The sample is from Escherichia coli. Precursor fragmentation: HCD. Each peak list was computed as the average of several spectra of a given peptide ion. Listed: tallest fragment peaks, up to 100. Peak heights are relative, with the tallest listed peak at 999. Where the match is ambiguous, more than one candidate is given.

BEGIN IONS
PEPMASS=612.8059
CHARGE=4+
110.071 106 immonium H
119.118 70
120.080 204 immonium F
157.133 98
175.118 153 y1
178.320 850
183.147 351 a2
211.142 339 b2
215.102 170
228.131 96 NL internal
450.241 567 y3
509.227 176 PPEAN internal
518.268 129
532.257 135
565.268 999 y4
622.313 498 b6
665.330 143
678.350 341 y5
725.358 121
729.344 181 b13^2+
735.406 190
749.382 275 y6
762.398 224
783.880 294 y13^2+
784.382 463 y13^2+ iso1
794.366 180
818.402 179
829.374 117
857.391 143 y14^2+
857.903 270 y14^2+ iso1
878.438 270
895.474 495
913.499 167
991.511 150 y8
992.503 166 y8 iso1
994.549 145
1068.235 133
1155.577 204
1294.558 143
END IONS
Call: LPPEANLM(ox)GFAHYLEALDFQR, 99%
Modified residues: oxidation on M8; Chemical formula: C112H166N28O32S; Calculated mass: 2447.1944 Da; Bond coverage: 10 of 20; Protein: Hydrogenase-1 large chain (hyaB, P0ACD8); Residues: 194-214; Taxon: Escherichia coli